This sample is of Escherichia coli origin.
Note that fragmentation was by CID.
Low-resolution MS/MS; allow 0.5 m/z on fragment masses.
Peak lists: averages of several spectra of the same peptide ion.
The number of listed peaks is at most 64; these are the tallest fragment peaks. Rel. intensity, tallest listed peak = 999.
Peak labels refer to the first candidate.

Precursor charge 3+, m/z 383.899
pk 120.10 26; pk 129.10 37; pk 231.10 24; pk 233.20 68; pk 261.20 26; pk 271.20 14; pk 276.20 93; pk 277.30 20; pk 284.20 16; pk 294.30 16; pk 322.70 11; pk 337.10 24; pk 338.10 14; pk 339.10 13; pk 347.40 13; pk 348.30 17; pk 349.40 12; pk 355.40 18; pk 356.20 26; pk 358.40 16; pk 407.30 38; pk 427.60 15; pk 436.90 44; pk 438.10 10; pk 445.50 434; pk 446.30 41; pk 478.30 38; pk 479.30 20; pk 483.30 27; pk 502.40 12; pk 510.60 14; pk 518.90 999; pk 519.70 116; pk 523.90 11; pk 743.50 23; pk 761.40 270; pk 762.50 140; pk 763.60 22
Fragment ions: imm. F 120.10; y(1)-H2O 129.10; a(2) 233.20; b(2) 261.20; y(2)-H2O 276.20; y(3) 407.30; y(7)^2 445.50; y(4) 478.30; y(8)^2 518.90; b(6) 743.50; y(6) 761.40; y(6) iso1 762.50
ID: LFKPWALFK (confidence 0.99)
Mods: none | Elemental formula: C61H88N12O10 | Monoisotopic mass: 1148.6746 Da | Source protein: Protein UshA (ushA, P07024) | Organism: Escherichia coli